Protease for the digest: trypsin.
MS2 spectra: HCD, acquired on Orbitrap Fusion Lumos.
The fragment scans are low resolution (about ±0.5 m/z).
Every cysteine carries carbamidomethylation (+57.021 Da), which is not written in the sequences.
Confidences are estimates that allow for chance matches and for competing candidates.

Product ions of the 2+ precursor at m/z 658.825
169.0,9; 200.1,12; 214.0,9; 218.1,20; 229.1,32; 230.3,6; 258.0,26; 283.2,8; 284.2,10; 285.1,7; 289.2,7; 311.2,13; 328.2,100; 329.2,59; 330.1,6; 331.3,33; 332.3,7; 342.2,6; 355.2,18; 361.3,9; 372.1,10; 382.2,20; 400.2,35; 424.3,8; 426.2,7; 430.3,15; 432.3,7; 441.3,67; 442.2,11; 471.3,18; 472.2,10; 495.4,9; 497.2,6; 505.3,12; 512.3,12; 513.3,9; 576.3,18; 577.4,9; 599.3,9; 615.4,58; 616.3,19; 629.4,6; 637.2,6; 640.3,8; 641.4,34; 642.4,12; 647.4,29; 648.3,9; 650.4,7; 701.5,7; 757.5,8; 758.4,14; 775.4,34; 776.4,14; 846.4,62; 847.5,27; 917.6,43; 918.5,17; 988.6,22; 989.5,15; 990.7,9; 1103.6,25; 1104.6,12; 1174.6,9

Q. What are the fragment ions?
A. 200.1 (y2-H2O) | 214.0 (b3) | 218.1 (y2) | 289.2 (y3) | 311.2 (b4-H2O) | 372.1 (a5) | 382.2 (b5-H2O) | 400.2 (b5) | 471.3 (b6) | 505.3 (y5) | 576.3 (y6) | 577.4 (y6 isotope) | 629.4 (y7-H2O) | 647.4 (y7) | 648.3 (y7 isotope) | 758.4 (y8-NH3) | 775.4 (y8) | 776.4 (y8 isotope) | 846.4 (y9) | 847.5 (y9 isotope) | 917.6 (y10) | 918.5 (y10 isotope) | 988.6 (y11) | 989.5 (y11 isotope) | 1103.6 (y12) | 1104.6 (y12 isotope) | 1174.6 (y13)

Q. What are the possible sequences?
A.
* AAADAAAQAATDAAK (0.99)

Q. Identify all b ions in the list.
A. b3, b5 and b6.

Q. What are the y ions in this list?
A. y2, y3, y5, y6, y7, y8, y9, y10, y11, y12 and y13.

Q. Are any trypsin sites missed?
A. None present.